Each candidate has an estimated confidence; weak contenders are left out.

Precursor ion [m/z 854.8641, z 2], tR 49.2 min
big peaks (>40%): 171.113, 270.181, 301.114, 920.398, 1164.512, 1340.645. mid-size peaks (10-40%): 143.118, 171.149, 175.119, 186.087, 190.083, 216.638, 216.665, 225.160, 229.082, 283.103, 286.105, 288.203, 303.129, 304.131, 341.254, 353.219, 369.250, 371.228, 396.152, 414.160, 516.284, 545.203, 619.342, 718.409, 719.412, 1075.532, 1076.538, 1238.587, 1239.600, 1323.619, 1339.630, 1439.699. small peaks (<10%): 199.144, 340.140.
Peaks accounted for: 175.119 -> y1, 920.398 -> y7, 1164.512 -> y9, 229.082 -> b2, 286.105 -> b3, 414.160 -> b4, 545.203 -> b5, 396.152 -> b4-H2O, 301.114 -> internal DGQ
Best candidate: [Acetyl]-ADGQMPFPC[Carbamidomethyl]HYTSR, probability 0.90
Mass error: +0.2 ppm
Measured neutral mass: 1707.714 Da
Stretches of unproven order: A1-D2, P6-F7, P8-S13
Likely also present: VAVVTYNNEVTTEIR (2+, m/z 854.45): 171.113 -> b2, 270.181 -> b3, 288.203 -> y2, 369.250 -> b4, 619.342 -> y5, 718.409 -> y6, 1075.532 -> y9

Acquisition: The biological material was derived from Bos taurus. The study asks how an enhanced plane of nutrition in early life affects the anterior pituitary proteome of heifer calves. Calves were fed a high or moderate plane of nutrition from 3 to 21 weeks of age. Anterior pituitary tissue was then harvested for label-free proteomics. The enzyme used for digestion was trypsin. Acquisition: HCD on Q Exactive HF.